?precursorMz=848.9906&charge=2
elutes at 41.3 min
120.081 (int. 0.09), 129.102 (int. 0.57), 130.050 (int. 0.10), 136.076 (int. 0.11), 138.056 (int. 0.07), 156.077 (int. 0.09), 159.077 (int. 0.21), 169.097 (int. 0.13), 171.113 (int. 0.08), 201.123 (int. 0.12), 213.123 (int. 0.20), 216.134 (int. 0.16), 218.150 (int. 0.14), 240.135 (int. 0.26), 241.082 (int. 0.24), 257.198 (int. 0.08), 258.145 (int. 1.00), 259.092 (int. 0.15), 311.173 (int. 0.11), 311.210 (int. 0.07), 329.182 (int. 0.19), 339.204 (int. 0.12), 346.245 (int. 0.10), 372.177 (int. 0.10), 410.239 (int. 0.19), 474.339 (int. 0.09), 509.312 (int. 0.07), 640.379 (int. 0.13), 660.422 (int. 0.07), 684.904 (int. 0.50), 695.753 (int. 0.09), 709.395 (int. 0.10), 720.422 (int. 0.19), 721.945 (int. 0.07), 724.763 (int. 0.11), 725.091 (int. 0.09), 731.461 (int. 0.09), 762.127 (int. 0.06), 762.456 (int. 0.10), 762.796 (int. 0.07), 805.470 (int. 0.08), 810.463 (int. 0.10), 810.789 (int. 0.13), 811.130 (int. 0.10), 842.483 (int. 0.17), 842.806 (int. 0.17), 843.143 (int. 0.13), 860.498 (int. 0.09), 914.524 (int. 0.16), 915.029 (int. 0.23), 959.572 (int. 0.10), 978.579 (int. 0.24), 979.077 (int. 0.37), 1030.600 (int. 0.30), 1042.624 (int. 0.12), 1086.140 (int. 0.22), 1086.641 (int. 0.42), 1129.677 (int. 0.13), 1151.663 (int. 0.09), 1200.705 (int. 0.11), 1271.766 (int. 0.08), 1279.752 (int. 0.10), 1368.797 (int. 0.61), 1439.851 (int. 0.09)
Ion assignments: y2 +KA at 218.150 | y3 +K at 346.245 | y4 +K at 474.339 | y5 +W at 660.422 | y6 +A at 731.461 | y7 +E at 860.498 | y8 +V at 959.572 | y9 +A at 1030.600 | y10 +V at 1129.677 | y11 +A at 1200.705 | y12 +A at 1271.766 | y13 +P at 1368.797 | y13++ at 684.904 | y14 +A at 1439.851 | y14++ at 720.422 | y16++ +AV at 805.470 | b2 +SA at 159.077 | b3 +V at 258.145 | b4 +A at 329.182 | y2-NH3 at 201.123 | y7-H2O at 842.483 | b3-H2O at 240.135 | b4-H2O at 311.173 | int. AP at 169.097 | int. AV at 171.113 | int. KK at 257.198 | int. AVAP at 339.204 | int. PAAVA at 410.239
Best match: SAVAPAAVAVEAWKKKA
Confidence: 99%
Alternatives: nothing close
Modifications: none | Calculated monoisotopic mass: 1695.9672 Da | Error: -0.3 ppm | Matched intensity: 50% | Backbone bonds with an ion: 15 of 16 | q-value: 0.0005 | Protein: Cuticle protein 16.5 (HERILL_LOCUS4692, A0A7R8UJA8) | Residues: 104-120 | Protein's organism: Hermetia illucens

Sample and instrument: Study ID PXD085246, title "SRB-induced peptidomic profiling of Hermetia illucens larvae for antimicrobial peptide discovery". Taxonomy: Hermetia illucens. Sample conditions: material: whole larvae; time: fifth-instar larvae, 24 h after challenge; treatment: untreated control; extract: 8 M urea lysate, ultrafiltration filtrate (peptides). Proteolytic digestion was not part of the sample preparation. Instrument: Q Exactive HF-X; fragmentation: HCD.